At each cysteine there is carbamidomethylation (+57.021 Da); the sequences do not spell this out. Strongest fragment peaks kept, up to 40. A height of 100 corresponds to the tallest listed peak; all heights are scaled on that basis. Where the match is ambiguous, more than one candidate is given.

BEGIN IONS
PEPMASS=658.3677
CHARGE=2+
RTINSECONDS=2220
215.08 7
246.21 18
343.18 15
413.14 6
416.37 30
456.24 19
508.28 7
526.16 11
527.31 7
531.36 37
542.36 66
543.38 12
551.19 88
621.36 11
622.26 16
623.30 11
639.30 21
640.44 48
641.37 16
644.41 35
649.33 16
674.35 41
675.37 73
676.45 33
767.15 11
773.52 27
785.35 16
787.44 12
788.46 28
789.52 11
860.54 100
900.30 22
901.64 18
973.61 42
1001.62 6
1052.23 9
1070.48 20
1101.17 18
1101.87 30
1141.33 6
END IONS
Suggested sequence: TIQISELDGLAR
How sure: 0.99
Also possible: n/a
Formula: C56H98N16O20; Monoisotopic mass: 1314.7143 Da; Intensity explained: 52%; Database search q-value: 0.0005; Observed mass: 1314.721 Da
Assigned peaks: b2 (215.08) | y2 (246.21) | b3 (343.18) | y4 (416.37) | b4 (456.24) | b5-NH3 (526.16) | y5 (531.36) | y10++ (551.19) | y6 (644.41) | prec-H2O++ (649.33) | y7 (773.52) | b7 (785.35) | y8 (860.54) | b8 (900.30) | y9 (973.61) | b10 (1070.48) | y10 (1101.87)

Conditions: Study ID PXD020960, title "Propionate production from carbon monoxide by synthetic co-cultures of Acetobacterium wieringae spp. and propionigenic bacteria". Species in the dataset: Acetobacterium wieringae and Anaerotignum neopropionicum DSM 3847. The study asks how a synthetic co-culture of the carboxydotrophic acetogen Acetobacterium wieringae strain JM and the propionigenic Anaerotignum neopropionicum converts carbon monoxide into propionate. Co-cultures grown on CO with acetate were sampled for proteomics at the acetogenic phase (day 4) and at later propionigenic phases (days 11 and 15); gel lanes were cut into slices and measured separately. Conditions of this sample: strain: Acetobacterium wieringae strain JM + Anaerotignum neopropionicum DSM 3847; material: cell pellet; treatment: carbon monoxide with 20 mM acetate; medium: basal medium with 1 mM formate, 0.1 g/L yeast extract, 20 mM acetate, CO/N2/CO2 (50:30:20) headspace; time: day 15; extract: SDS lysate, in-gel trypsin digest; fraction: gel slice 3. The proteins underwent trypsin digestion. Instrument: LTQ Orbitrap, CID. The fragment scans are low resolution (about ±0.5 m/z).